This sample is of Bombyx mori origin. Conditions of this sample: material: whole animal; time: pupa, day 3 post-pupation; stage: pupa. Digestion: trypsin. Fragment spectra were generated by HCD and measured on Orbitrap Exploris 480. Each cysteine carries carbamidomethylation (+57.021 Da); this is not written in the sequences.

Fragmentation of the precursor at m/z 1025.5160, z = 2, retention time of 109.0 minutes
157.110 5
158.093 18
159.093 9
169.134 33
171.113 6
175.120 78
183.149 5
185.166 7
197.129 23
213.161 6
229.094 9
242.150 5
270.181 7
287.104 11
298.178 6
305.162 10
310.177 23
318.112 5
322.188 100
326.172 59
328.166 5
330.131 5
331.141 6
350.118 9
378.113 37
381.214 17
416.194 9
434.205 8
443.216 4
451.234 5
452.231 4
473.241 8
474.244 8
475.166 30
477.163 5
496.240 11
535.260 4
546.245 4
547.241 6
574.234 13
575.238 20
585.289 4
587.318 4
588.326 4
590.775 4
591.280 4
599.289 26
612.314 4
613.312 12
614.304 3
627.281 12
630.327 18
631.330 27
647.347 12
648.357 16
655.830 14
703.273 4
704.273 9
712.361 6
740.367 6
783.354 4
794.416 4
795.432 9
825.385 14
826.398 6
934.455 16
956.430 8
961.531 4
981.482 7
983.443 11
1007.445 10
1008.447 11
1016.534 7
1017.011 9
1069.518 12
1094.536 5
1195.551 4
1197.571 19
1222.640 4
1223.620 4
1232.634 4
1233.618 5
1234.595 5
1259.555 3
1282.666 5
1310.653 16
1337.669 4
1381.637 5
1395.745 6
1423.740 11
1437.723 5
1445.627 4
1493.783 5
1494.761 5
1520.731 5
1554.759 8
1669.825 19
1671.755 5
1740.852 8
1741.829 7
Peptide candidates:
* NNVERPDMIQLLMDAYK (prob. 0.90)
PTMs: none; Theoretical neutral mass: 2049.0023 Da; Mass error: +7.4 ppm; Bond coverage: 12 of 16; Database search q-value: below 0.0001; Organism: Bombyx mori; Precursor neutral mass: 2049.017 Da; Order not fixed by the main ion series: E4-R5, P6-D7, Y16-K17
Assigned peaks: 310.177 (y2), 381.214 (y3), 496.240 (y4), 627.281 (y5), 740.367 (y6), 1437.723 (y12), 229.094 (b2), 328.166 (b3), 613.312 (b5), 825.385 (b7), 956.430 (b8), 1069.518 (b9), 535.260 (b9++), 1197.571 (b10), 599.289 (b10++), 1310.653 (b11), 655.830 (b11++), 1423.740 (b12), 1669.825 (b14), 1740.852 (b15), 590.775 (b10-NH3++), 826.398 (b14-H2O++), 1282.666 (a11), 1395.745 (a12), 1017.011 (parent-NH3++), 318.112 (internal MDA), 473.241 (internal LLMD), 591.280 (b10-NH3++ M+1)